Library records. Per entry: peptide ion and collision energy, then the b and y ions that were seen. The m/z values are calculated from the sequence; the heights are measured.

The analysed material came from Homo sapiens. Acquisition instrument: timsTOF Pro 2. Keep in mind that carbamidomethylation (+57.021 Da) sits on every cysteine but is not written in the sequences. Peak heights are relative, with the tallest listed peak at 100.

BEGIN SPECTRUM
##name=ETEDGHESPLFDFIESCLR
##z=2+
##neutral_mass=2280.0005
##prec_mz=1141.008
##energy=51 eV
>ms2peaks
{1483.725, 68} "y12",
{1396.693, 100} "y11",
{924.461, 88} "y7",
{798.290, 86} "b7",
{669.247, 69} "b6",
{664.308, 71} "y5"
END SPECTRUM

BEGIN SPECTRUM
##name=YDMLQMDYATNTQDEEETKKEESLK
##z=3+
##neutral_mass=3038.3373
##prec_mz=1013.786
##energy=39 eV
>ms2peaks
{1195.039, 84} "y20++",
{990.474, 100} "y17++",
{954.955, 78} "y16++",
{904.431, 68} "y15++",
{897.348, 76} "b7",
{782.321, 46} "b6",
{651.281, 45} "b5",
{605.314, 91} "y5",
{523.222, 79} "b4",
{410.138, 69} "b3"
END SPECTRUM

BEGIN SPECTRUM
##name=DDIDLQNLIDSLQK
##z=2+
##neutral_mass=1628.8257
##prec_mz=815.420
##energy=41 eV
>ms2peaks
{1286.695, 75} "y11",
{1058.584, 10} "y9",
{930.525, 85} "y8",
{816.483, 89} "y7",
{700.315, 75} "b6",
{590.314, 70} "y5",
{572.256, 100} "b5",
{459.172, 60} "b4",
{344.145, 93} "b3"
END SPECTRUM

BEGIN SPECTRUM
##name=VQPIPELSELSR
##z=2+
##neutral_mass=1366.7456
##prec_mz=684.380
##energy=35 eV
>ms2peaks
{1140.626, 100} "y10",
{1043.573, 64} "y9",
{930.489, 76} "y8",
{833.436, 63} "y7",
{704.394, 57} "y6",
{591.310, 82} "y5",
{438.271, 71} "b4"
END SPECTRUM

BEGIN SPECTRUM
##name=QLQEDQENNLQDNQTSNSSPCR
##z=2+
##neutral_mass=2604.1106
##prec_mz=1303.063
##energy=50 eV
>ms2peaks
{1265.517, 50} "y11",
{1150.491, 34} "y10",
{908.389, 39} "y8",
{871.379, 46} "b7",
{742.337, 57} "b6",
{606.266, 51} "y5",
{519.234, 100} "y4",
{499.251, 61} "b4"
END SPECTRUM

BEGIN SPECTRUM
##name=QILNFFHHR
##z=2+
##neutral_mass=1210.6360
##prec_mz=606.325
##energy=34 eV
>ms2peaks
{1083.585, 29} "y8",
{970.501, 44} "y7",
{900.473, 28} "b7",
{857.417, 42} "y6",
{763.414, 23} "b6",
{743.374, 100} "y5",
{596.305, 59} "y4",
{449.237, 25} "y3",
{355.234, 28} "b3",
{312.178, 32} "y2",
{242.150, 16} "b2"
END SPECTRUM

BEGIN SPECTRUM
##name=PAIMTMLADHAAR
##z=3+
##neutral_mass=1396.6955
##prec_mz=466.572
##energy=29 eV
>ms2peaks
{1116.529, 33} "y10",
{985.488, 34} "y9",
{944.458, 19} "b9",
{884.441, 17} "y8",
{753.400, 44} "y7",
{645.310, 14} "b6",
{640.316, 100} "y6",
{569.279, 76} "y5",
{558.768, 31} "y10++",
{514.269, 31} "b5",
{454.252, 94} "y4",
{442.724, 47} "y8++",
{413.222, 43} "b4",
{317.193, 27} "y3",
{282.181, 28} "b3"
END SPECTRUM

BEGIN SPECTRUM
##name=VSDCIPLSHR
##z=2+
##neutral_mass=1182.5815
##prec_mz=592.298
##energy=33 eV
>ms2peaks
{1084.520, 9} "y9",
{997.488, 8} "y8",
{882.461, 4} "y7",
{722.431, 10} "y6",
{672.302, 3} "b6",
{609.347, 100} "y5",
{575.249, 4} "b5",
{512.294, 15} "y4",
{462.165, 15} "b4",
{399.210, 4} "y3",
{312.178, 4} "y2",
{302.135, 6} "b3"
END SPECTRUM

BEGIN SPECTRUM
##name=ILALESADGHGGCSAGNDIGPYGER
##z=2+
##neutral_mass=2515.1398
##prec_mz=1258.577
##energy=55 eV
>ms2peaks
{1509.639, 48} "y15",
{1368.621, 79} "b14",
{1077.496, 61} "y10",
{1020.474, 32} "y9",
{1007.516, 48} "b10",
{906.432, 67} "y8",
{813.435, 54} "b8",
{791.405, 96} "y7",
{678.321, 76} "y6",
{627.371, 100} "b6",
{411.297, 46} "b4"
END SPECTRUM

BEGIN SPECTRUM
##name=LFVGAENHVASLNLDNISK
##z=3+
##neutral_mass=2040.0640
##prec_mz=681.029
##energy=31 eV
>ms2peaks
{1238.653, 12} "b12",
{1173.647, 16} "y11",
{1074.579, 28} "y10",
{1003.542, 31} "y9",
{964.497, 100} "y18++",
{916.510, 18} "y8",
{890.963, 94} "y17++",
{868.431, 7} "b8",
{841.429, 47} "y16++",
{812.918, 36} "y15++",
{803.426, 32} "y7",
{689.383, 20} "y6",
{488.287, 34} "b5",
{484.253, 74} "b9++",
{261.160, 33} "b2"
END SPECTRUM